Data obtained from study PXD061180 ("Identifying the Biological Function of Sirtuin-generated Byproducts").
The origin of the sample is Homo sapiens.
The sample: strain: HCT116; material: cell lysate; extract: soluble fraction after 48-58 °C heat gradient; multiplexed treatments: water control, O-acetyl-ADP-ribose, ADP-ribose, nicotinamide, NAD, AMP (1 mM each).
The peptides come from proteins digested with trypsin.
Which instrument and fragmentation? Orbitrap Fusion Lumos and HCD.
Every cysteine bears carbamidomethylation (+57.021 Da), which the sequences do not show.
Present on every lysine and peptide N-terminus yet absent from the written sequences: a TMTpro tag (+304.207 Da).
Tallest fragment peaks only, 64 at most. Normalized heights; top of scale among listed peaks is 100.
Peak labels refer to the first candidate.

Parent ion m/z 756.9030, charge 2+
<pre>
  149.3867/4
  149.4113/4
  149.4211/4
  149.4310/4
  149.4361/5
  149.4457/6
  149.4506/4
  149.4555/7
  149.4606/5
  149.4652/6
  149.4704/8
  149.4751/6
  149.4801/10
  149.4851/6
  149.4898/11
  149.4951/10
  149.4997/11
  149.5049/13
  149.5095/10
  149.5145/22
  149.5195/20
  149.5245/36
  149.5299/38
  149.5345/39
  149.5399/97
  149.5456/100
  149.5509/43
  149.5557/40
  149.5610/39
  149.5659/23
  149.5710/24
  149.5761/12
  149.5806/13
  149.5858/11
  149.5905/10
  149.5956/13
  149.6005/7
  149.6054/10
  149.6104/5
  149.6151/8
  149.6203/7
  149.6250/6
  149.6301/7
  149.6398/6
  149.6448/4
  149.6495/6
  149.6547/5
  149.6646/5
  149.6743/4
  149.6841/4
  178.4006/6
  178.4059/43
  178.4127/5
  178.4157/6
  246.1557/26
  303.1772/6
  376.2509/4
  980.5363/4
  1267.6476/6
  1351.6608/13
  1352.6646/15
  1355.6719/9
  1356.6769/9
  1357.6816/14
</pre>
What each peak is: none
Best hit: unidentified
Measured neutral mass: 1511.791 Da